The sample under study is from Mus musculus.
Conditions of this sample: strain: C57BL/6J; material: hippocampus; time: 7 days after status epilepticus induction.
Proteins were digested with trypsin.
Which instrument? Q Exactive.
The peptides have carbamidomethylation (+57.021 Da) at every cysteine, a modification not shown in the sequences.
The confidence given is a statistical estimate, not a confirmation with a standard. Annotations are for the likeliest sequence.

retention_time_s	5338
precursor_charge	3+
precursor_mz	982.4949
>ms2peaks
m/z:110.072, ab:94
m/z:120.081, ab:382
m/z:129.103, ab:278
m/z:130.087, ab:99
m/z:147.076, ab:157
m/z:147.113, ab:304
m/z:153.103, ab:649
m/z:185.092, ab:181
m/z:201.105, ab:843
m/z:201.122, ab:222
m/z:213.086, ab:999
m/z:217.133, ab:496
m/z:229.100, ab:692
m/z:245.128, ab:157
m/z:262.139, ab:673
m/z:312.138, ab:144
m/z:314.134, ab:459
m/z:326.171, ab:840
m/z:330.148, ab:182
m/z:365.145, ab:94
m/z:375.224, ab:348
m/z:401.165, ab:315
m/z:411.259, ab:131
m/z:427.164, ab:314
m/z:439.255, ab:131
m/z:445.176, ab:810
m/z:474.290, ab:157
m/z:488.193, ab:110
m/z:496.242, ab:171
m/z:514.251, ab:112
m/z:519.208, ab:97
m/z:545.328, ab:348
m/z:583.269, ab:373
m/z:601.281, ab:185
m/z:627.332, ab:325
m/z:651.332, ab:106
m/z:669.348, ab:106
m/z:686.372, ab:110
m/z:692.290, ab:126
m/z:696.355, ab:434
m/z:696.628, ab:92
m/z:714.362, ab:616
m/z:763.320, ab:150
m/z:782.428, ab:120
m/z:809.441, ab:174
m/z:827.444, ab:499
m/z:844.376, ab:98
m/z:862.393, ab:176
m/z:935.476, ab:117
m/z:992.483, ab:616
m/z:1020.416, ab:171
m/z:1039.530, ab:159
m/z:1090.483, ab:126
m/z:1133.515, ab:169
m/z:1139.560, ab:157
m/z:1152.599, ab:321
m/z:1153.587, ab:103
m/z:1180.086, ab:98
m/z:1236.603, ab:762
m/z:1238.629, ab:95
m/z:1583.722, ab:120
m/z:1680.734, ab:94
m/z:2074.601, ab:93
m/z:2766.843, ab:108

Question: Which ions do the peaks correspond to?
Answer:
147.113  y1
262.139  y2
375.224  y3
474.290  y4
545.328  y5
935.476  y9
992.483  y10
1139.560  y11
1236.603  y12
1583.722  y15
185.092  b2
401.165  b4
488.193  b5
601.281  b6
714.362  b7
827.444  b8
1039.530  b10
1152.599  b11
129.103  y1-H2O
130.087  y1-NH3
583.269  b6-H2O
696.355  b7-H2O
809.441  b8-H2O
686.372  a7
201.105  PM-CO internal
201.122  SL internal
213.086  PD internal
217.133  PF-CO internal
229.100  PM internal
245.128  PF internal
312.138  PMT-H2O internal
314.134  PDT internal
326.171  LPD internal
330.148  PMT internal
439.255  LLPD internal
445.176  PMTD internal
514.251  PDTSL internal
627.332  PDTSLL internal
120.081  imm F

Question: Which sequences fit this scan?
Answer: SPDTSLLLPDLLPMTDPFGSTSDAVIDK [near certain]

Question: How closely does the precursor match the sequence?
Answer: The mass error is +0.1 ppm, as the calculated m/z is 982.4949.

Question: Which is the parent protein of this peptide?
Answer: AP2-associated protein kinase 1 (Aak1, Q3UHJ0), residues 795 to 822.

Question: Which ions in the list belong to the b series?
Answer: b2, b4, b5, b6, b7, b8, b10 and b11.

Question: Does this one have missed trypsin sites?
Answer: Zero missed sites.